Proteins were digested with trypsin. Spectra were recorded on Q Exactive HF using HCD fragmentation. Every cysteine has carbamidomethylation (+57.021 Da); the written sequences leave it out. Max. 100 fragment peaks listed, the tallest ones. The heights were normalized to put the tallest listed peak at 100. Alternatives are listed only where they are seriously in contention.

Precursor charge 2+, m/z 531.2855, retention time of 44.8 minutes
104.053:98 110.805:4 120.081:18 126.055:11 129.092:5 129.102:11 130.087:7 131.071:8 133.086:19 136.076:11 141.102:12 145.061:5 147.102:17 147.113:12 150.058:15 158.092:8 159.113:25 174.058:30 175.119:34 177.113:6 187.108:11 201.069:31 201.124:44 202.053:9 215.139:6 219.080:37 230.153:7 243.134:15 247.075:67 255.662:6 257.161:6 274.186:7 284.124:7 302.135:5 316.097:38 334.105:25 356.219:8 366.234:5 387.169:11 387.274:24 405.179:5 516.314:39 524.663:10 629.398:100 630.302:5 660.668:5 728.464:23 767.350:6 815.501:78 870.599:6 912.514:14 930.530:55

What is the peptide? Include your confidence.
MDSVLELVR (99%)

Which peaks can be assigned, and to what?
m/z 104.053: imm. M
m/z 158.092: y_1-NH3
m/z 159.113: internal SV-CO
m/z 175.119: y_1
m/z 187.108: internal SV
m/z 215.139: internal LE-CO
m/z 219.080: a_2
m/z 243.134: internal LE
m/z 247.075: b_2
m/z 257.161: y_2-NH3
m/z 274.186: y_2
m/z 284.124: internal DSV-H2O
m/z 302.135: internal DSV
m/z 316.097: b_3-H2O
m/z 334.105: b_3
m/z 356.219: y_6-NH3 2+
m/z 387.274: y_3
m/z 516.314: y_4
m/z 629.398: y_5
m/z 728.464: y_6
m/z 815.501: y_7
m/z 912.514: y_8-H2O
m/z 930.530: y_8

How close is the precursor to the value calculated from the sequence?
m/z calculated: 531.2866. Resulting error: -2.1 ppm.

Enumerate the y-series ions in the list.
y1, y2, y3, y4, y5, y6, y7 and y8.

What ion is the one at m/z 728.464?
The annotation at m/z 728.464 is y_6, which stands for the last 6 residues (VLELVR), charge 1+.